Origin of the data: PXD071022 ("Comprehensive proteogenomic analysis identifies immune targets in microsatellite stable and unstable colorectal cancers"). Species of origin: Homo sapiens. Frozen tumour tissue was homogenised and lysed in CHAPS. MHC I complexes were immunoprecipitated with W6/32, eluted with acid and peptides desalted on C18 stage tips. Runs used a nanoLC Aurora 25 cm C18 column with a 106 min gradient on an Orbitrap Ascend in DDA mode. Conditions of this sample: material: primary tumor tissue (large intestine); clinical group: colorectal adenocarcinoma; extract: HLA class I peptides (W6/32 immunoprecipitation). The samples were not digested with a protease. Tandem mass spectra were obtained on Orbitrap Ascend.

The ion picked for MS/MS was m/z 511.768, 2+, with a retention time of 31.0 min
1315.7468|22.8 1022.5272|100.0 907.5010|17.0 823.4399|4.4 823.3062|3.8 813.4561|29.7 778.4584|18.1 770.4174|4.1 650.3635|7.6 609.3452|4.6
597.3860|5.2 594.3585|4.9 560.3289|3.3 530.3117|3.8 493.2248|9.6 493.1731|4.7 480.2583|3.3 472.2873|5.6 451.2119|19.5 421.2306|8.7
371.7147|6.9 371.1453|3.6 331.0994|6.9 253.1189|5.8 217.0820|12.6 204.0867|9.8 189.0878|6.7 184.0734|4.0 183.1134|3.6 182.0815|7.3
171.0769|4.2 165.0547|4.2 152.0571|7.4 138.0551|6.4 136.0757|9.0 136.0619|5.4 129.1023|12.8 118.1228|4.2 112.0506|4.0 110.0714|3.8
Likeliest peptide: DEKRQLAY
Match confidence: very strong, 99%
Other possibilities: none close
Mods: none; Chemical formula: C44H71N13O15; Calculated mass: 1021.5193 Da; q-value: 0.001; Source protein: DnaJ homolog subfamily C member 22 (DNAJC22, Q8N4W6); Protein's organism: Homo sapiens; Order not fixed by the main ion series: R4-L6
Interpreted peaks:
1022.5272,precursor
778.4584,y6
907.5010,y7
217.0820,a2
136.0757,Imm-Y
421.2306,b7 2+
650.3635,y5
182.0815,y1
253.1189,y2
823.4399,b7-H2O
770.4174,b6